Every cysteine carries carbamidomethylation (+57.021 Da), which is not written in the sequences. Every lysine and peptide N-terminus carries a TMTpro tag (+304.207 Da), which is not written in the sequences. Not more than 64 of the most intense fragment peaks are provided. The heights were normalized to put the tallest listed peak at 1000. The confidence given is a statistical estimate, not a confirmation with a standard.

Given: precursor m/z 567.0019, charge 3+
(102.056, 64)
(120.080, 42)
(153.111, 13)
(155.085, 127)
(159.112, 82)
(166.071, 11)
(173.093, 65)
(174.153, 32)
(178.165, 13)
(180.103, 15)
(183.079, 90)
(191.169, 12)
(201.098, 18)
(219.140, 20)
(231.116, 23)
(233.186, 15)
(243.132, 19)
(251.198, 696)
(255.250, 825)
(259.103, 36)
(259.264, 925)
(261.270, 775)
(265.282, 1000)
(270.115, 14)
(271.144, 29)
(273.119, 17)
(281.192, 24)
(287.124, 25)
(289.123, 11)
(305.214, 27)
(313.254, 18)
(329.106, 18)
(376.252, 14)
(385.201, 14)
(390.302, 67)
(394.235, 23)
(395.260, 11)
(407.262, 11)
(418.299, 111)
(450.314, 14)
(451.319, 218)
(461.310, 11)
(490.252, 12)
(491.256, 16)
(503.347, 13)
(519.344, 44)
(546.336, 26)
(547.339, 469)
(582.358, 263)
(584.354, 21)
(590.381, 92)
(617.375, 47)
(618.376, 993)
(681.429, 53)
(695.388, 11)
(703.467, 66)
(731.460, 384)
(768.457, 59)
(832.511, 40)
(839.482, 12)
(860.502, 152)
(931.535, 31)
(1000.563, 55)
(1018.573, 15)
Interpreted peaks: Imm-E 102.056 | tag ion 305.214 | a1 390.302 | b1 418.299 | y1 451.319 | a2 519.344 | b2 547.339 | y2 582.358 | a3 590.381 | b3 618.376 | y3 681.429 | a4 703.467 | b4 731.460 | y4 768.457 | a5 832.511 | b5 860.502 | b6 931.535 | b7-H2O 1000.563 | b7 1018.573
Best hit: IEAIEASVMK
Assignment confidence: secure, 99%
Could also be: none close
PTMs: only the fixed ones; Elemental formula: C63[13C]14H133N13[15N]4O22S; Mass error: -2.6 ppm; Bonds covered: 9 of 9; Measured neutral mass: 1697.984 Da; Order taken from the database: none

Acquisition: The origin of the sample is Cricetulus griseus. Recorded for this sample: run type: fraction series; strain: CHO-K1 GS; material: cells; extract: tryptic peptides, high pH reversed-phase fraction; fraction: fraction 3. Proteolytic enzyme: trypsin. The mass spectrometer was timsTOF Pro.